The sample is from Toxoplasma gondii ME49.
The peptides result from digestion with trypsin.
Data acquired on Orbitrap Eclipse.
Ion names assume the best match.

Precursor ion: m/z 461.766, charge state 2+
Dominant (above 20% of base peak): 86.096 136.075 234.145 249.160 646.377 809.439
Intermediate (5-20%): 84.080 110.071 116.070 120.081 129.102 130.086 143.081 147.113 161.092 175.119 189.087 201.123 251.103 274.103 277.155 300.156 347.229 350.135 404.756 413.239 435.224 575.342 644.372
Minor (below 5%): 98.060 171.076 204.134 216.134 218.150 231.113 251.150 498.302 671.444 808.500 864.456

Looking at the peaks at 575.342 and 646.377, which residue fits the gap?
With a residue mass of 71.037, alanine (A) matches the gap of 71.035.

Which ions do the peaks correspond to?
y1 147.113; y2 234.145; y3 347.229; y5 575.342; y6 646.377; y7 809.439; b2 277.155; y1-H2O 129.102; y1-NH3 130.086; y2-H2O 216.134; a2 249.160; int. LS 201.123; int. ADI 300.156; int. YAD 350.135; int. ADIL 413.239; immonium K-NH3 84.080; immonium L/I 86.096; immonium Y 136.075

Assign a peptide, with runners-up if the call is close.
- LYADILSK 99%